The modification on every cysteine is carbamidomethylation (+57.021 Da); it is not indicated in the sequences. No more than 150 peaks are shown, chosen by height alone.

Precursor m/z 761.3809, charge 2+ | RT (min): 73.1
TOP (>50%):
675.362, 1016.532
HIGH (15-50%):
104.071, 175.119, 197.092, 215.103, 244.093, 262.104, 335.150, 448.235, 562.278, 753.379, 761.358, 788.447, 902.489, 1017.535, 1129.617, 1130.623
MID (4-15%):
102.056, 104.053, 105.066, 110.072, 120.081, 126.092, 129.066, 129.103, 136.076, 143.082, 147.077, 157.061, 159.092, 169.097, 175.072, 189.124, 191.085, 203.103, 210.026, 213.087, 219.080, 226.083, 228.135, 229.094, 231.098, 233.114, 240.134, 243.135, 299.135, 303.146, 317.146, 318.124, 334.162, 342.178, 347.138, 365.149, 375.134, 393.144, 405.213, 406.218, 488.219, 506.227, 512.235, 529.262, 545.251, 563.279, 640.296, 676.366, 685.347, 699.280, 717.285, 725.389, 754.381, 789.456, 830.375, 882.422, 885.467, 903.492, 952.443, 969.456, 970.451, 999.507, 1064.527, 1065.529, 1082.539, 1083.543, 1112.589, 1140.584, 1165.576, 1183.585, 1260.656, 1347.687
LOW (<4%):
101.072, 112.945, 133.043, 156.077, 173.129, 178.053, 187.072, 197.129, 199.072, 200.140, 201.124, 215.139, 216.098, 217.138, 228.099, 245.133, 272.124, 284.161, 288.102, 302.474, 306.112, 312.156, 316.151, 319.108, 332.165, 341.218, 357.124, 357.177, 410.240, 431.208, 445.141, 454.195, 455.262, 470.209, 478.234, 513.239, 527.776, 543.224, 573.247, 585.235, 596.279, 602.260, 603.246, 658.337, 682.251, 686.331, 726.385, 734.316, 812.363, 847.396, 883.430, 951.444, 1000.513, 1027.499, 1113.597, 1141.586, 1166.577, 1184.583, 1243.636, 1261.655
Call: SSSMLNNIINLCR
Conf.: confident, 99%
Elemental formula: C61H108N20O21S2
Theoretical neutral mass: 1520.7439 Da
Precursor error: +2.2 ppm
Matched intensity: 59%
Bond coverage: 11 of 12
Species: Homo sapiens
Precursor neutral mass: 1520.747 Da
Residues the ladder does not order: none
Assignments: 104.053 = imm M; 133.043 = imm C(cam); 147.077 = a(2); 157.061 = b(2)-H2O; 175.072 = b(2); 175.119 = y(1); 191.085 = int. SM-CO; 200.140 = int. LN-CO; 217.138 = int. ML-CO; 219.080 = int. SM; 228.135 = int. LN; 229.094 = int. NN; 244.093 = b(3)-H2O; 245.133 = int. ML; 262.104 = b(3); 288.102 = int. SSM-H2O; 306.112 = int. SSM; 318.124 = y(2)-NH3; 332.165 = int. SML; 335.150 = y(2); 341.218 = int. NII; 342.178 = int. LNN; 365.149 = a(4); 375.134 = b(4)-H2O; 393.144 = b(4); 431.208 = y(3)-NH3; 448.235 = y(3); 455.262 = int. LNNI; 478.234 = a(5); 488.219 = b(5)-H2O; 506.227 = b(5); 545.251 = y(4)-NH3; 562.278 = y(4); 563.279 = y(4) isotope; 602.260 = b(6)-H2O; 603.246 = b(6)-NH3; 658.337 = y(5)-NH3; 675.362 = y(5); 676.366 = y(5) isotope; 717.285 = b(7)-NH3; 734.316 = b(7); 788.447 = y(6); 789.456 = y(6) isotope; 830.375 = b(8)-NH3; 847.396 = b(8); 885.467 = y(7)-NH3; 902.489 = y(7); 903.492 = y(7) isotope; 999.507 = y(8)-NH3; 1000.513 = y(8)-NH3 isotope; 1016.532 = y(8); 1017.535 = y(8) isotope; 1112.589 = y(9)-NH3; 1113.597 = y(9)-NH3 isotope; 1129.617 = y(9); 1130.623 = y(9) isotope; 1243.636 = y(10)-NH3; 1260.656 = y(10); 1261.655 = y(10) isotope; 1347.687 = y(11)

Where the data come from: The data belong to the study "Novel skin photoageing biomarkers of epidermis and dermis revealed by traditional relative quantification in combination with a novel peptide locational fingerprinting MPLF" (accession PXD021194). The biological source of the sample is Homo sapiens. Sample details: material: skin epidermis. The proteins had been digested by trypsin. The spectra come from Q Exactive, and fragmentation was by HCD.